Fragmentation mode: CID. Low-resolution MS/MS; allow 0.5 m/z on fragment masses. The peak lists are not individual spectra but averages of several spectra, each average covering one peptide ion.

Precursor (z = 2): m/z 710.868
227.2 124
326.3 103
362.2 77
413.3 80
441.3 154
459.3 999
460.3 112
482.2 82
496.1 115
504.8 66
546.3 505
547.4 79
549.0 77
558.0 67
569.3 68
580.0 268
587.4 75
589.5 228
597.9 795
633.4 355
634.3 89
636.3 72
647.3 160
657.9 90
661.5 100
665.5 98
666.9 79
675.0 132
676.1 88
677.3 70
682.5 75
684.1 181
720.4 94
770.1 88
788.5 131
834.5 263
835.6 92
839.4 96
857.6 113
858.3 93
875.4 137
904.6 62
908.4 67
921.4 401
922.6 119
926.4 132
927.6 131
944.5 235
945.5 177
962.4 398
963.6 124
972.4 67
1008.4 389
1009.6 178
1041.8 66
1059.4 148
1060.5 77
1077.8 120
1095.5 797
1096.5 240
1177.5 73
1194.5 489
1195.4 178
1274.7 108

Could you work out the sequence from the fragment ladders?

The precursor m/z of 710.868 at charge 2+ translates to a neutral mass of 1419.721 Da.

y-ion ladder, read starting at the C-terminus, from H2O plus a proton (19.018):
y(n) 362.2: +343.2 = a gap, not read here
y(n) 459.3: +97.1 = P
y(n) 546.3: +87.0 = S
y(n) 633.4: +87.1 = S
y(n) 720.4: +87.0 = S
y(n) 834.5: +114.1 = N
y(n) 921.4: +86.9 = S
y(n) 1008.4: +87.0 = S
y(n) 1095.5: +87.1 = S
y(n) 1194.5: +99.0 = V
End of the y ladder to MH+: 226.2 = perhaps E + P, or L/I + L/I (order unknown)

b series, N-terminal end first, starting from the mass of a proton (1.007):
b2 227.2: +226.2 = perhaps E + P, or L/I + L/I (order unknown)
b3 326.3: +99.1 = V
b4 413.3: +87.0 = S
b6 587.4: +174.1 = perhaps A + C, or S + S (order unknown)
b8 788.5: +201.1 = perhaps N + S (order unknown)
b9 875.4: +86.9 = S
b10 962.4: +87.0 = S
b11 1059.4: +97.0 = P
b13 1274.7: +215.3 = perhaps K/Q + S, or N + T (order unknown)
Delta (MH+ - H2O - last b): 128.0 = K/Q

These singly charged ions give only part of the sequence: <gap 226.2>VSSSNSSSP<gap 215.3>(K/Q).

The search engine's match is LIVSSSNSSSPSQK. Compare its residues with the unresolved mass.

The gap of 226.2 is LI, calculated 226.168.
The gap of 215.3 is SQ, calculated 215.091.
The whole peptide comes to 1419.721 Da, against 1419.721 measured.

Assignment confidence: high, 99%
Matched peaks:
227.2  b2
326.3  b3
362.2  y3
413.3  b4
441.3  y4-H2O
459.3  y4
460.3  y4 M+1
482.2  b5-H2O
504.8  y10++
546.3  y5
547.4  y5 M+1
569.3  b6-H2O
587.4  b6
597.9  y12++
633.4  y6
634.3  y6 M+1
720.4  y7
788.5  b8
834.5  y8
835.6  y8 M+1
858.3  b9-NH3
875.4  b9
921.4  y9
922.6  y9 M+1
944.5  b10-H2O
945.5  b10-H2O M+1
962.4  b10
963.6  b10 M+1
1008.4  y10
1009.6  y10 M+1
1059.4  b11
1060.5  b11 M+1
1095.5  y11
1096.5  y11 M+1
1177.5  y12-NH3
1194.5  y12
1195.4  y12 M+1
1274.7  b13